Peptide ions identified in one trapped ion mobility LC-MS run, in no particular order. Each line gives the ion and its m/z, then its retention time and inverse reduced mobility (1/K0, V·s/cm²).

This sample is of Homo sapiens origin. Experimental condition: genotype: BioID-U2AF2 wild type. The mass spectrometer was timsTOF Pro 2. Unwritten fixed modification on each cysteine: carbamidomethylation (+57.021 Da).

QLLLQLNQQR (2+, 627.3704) RT 61.0 min; 1/K0 = 0.966
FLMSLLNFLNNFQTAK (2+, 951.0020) RT 80.6 min; 1/K0 = 1.160
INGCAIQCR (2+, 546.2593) RT 32.5 min; 1/K0 = 0.891
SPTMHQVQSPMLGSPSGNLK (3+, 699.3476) RT 54.4 min; 1/K0 = 0.904
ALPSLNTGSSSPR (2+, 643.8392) RT 47.6 min; 1/K0 = 0.994
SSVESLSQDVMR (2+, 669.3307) RT 57.7 min; 1/K0 = 0.978
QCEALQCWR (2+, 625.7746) RT 47.5 min; 1/K0 = 0.945
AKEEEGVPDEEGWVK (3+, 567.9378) RT 49.4 min; 1/K0 = 0.844
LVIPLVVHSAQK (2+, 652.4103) RT 61.9 min; 1/K0 = 1.025
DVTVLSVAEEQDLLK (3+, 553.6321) RT 86.6 min; 1/K0 = 0.856
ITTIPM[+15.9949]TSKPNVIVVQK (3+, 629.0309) RT 56.2 min; 1/K0 = 0.870
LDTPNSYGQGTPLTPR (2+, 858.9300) RT 56.7 min; 1/K0 = 1.102
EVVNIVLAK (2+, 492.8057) RT 60.0 min; 1/K0 = 0.858
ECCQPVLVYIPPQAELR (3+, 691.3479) RT 81.0 min; 1/K0 = 0.996
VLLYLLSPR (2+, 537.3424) RT 79.9 min; 1/K0 = 0.924
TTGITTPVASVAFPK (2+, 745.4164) RT 71.6 min; 1/K0 = 1.037
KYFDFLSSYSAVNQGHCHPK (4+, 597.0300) RT 60.4 min; 1/K0 = 0.882
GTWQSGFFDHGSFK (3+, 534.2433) RT 64.0 min; 1/K0 = 0.841
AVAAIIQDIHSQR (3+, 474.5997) RT 54.3 min; 1/K0 = 0.827
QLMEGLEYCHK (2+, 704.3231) RT 47.7 min; 1/K0 = 1.033
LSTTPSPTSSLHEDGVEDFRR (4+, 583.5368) RT 53.9 min; 1/K0 = 0.900
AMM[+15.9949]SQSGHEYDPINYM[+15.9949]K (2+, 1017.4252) RT 44.2 min; 1/K0 = 1.221
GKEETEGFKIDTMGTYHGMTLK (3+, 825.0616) RT 59.5 min; 1/K0 = 1.081
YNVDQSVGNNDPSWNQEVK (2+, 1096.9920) RT 57.5 min; 1/K0 = 1.197
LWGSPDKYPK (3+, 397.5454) RT 41.9 min; 1/K0 = 0.804